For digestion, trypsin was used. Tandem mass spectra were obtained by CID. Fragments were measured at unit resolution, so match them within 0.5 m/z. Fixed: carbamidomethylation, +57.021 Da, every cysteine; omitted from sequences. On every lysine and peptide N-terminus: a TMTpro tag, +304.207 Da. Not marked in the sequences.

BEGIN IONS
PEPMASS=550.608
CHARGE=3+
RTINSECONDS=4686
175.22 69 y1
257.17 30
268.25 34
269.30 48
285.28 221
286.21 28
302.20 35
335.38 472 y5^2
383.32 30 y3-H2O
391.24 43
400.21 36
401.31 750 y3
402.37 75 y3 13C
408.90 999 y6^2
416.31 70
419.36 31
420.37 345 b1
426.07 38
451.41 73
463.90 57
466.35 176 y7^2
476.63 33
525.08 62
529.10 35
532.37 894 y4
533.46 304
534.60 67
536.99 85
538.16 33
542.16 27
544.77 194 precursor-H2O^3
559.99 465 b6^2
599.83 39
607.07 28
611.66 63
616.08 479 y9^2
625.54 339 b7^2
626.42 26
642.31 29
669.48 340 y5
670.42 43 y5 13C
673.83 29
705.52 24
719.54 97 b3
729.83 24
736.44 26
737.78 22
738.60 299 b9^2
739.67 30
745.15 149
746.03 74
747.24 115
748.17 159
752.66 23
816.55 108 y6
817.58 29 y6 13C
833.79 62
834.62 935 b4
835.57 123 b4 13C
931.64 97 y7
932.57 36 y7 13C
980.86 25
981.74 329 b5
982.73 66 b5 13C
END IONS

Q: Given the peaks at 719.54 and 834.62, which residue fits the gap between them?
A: Subtraction gives 115.08, which matches the residue mass of aspartate (D) (115.03).

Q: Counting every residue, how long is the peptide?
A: A total of 10 residues.

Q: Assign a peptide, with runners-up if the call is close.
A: DLWDFHMPER
Confidence: high
Alternative assignments: nothing close

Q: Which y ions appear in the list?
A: y1, y3, y4, y5, y6, y7 and y9.

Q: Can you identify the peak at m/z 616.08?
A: Identity of m/z 616.08: y9^2 - the last 9 residues (LWDFHMPER), charge 2+.